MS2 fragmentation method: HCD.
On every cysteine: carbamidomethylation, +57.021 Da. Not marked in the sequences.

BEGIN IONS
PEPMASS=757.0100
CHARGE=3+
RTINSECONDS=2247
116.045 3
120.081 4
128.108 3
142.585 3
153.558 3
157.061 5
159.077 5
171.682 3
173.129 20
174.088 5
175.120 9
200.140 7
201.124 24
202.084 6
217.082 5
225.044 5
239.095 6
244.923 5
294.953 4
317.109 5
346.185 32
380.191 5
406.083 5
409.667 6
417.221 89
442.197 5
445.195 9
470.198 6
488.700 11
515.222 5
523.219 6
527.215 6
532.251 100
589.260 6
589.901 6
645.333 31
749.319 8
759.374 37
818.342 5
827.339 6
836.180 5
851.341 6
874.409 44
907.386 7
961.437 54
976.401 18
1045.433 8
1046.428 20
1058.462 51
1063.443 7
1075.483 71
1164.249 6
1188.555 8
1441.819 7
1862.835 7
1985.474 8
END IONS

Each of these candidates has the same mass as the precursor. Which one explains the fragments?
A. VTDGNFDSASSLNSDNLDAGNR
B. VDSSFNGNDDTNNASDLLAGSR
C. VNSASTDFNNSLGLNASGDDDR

A fits best.

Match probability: 99%
Matched peaks:
532.25	y5
417.22	y4
1075.48	y10
961.44	y9
1058.46	y10-NH3
874.41	y8
759.37	y7
346.19	y3
645.33	y6
201.12	b2
173.13	a2
976.40	b10-H2O
175.12	y1
749.32	b7
1188.56	y11
907.39	b9
1063.44	b11-H2O
202.08	internal-NS
217.08	internal-TD
174.09	internal-NS-CO
515.22	y5-NH3
818.34	b8-H2O
317.11	internal-NSD
159.08	internal-SA
380.19	y7²⁺
120.08	imm(F)